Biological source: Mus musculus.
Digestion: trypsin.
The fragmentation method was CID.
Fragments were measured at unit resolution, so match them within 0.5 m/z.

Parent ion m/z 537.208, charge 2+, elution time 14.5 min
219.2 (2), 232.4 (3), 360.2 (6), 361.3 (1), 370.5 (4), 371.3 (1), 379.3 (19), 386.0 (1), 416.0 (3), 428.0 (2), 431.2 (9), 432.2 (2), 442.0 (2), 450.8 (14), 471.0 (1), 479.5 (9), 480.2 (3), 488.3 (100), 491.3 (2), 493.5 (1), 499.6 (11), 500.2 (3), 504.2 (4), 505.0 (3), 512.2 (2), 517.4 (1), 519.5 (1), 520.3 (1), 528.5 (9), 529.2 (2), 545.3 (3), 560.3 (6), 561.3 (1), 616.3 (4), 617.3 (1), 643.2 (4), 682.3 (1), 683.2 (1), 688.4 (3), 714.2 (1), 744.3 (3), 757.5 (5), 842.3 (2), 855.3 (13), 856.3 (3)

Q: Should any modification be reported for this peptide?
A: Yes, specifically phosphorylation on S3.

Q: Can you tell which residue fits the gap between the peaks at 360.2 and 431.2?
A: A gap of 71.0 fits alanine (A), residue mass 71.0.

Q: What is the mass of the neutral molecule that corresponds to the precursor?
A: The expression (m/z − 1.00728) × 2 evaluates to 1072.401 Da.

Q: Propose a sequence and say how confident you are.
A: SMS(ph)QEAQRG (confidence 99%)

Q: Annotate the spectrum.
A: y3 = 360.2, y3 13C = 361.3, y7-98^2 = 379.3, y4 = 431.2, y4 13C = 432.2, b8-98^2 = 450.8, precursor-98^2 = 488.3, b8^2 = 499.6, precursor-18^2 = 528.5, b5-98 = 545.3, y5 = 560.3, y5 13C = 561.3, b6-98 = 616.3, b6-98 13C = 617.3, b5 = 643.2, y6 = 688.4, b6 = 714.2, b7-98 = 744.3, y7-98 = 757.5, b7 = 842.3, y7 = 855.3, y7 13C = 856.3

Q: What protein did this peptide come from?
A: Telethonin (Tcap, O70548), residues 159 to 167; the same sequence is also encoded elsewhere (other genes: 1).

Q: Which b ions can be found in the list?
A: b5, b6, b7 and b8.

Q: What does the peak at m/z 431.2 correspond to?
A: The peak at m/z 431.2 is y4: the last 4 residues (AQRG), charge 1+.

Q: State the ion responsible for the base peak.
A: m/z 488.3 is labelled precursor-98^2, which refers to the whole peptide after loss of phosphoric acid.